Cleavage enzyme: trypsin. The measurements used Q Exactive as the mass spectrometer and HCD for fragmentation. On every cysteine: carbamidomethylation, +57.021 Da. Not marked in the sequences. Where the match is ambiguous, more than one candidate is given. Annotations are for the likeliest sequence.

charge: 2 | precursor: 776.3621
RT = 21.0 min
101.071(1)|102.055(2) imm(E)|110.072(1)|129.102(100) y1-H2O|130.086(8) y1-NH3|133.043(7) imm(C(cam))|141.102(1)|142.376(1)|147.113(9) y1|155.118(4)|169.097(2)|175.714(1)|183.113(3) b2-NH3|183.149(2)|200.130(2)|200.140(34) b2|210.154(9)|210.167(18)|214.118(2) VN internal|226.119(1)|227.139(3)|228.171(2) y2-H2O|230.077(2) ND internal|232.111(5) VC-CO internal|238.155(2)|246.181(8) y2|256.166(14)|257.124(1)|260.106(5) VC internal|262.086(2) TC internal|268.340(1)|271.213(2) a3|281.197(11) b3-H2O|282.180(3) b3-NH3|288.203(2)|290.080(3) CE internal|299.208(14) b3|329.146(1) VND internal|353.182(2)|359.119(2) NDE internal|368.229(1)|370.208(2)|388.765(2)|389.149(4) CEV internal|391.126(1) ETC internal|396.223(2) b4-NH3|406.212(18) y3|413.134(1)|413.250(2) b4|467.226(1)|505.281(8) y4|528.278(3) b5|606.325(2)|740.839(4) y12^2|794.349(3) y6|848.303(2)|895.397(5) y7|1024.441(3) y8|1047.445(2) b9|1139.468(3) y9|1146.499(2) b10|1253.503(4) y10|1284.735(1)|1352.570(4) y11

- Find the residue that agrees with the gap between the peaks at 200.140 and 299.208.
  A difference of 99.068 is observed; it matches valine (V), residue mass 99.068.

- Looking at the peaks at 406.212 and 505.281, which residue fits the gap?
  The peaks are 99.069 apart, matching valine (V) with residue mass 99.068.

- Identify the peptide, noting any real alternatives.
  AKVNDETCEVCVK
Confidence: secure
Not ruled out: none found

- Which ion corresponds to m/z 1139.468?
  The ion y9 gives the peak at m/z 1139.468; it corresponds to the last 9 residues (DETCEVCVK), charge 1+.

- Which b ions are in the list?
  b2, b3, b4, b5, b9 and b10.

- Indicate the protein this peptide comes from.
  Mesencephalic astrocyte-derived neurotrophic factor homolog (A0A1I8HMC0), residues 18 to 30 (not unique: other genes encoding it, 1).